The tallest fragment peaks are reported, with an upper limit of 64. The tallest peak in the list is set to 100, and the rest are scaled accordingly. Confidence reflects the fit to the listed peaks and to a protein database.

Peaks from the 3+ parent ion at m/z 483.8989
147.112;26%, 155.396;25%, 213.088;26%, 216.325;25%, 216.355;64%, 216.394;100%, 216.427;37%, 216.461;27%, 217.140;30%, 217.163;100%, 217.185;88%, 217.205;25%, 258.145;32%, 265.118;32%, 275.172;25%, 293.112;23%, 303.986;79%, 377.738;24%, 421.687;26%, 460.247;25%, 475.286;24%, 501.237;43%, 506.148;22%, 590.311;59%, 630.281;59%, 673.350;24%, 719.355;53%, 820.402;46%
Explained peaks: 147.112: y1, 275.172: y2, 475.286: y4, 590.311: y5, 719.355: y6, 820.402: y7, 501.237: b4, 630.281: b5, 258.145: y2-NH3, 421.687: b7-H2O++
Peptide: DRQTETEDSLQK (very strong, 99%)
Modifications: none
Intensity explained: 34%
Bond coverage: 7 of 11
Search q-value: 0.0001
Protein: Guanylate kinase (guk1b, A0AB32U008)
Protein's organism: Danio rerio
Measured neutral mass: 1448.675 Da
Residues whose order the peaks leave open: D1-T4, S9-L10

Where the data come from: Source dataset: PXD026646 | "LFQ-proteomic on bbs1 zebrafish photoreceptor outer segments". The sample material stems from Danio rerio. Sample details: material: photoreceptor outer segments (retina); genotype: bbs1 knockout; time: adult, 5 months; extract: sucrose gradient enriched outer segments. For digestion, trypsin was used. Data were collected with HCD fragmentation on Q Exactive HF.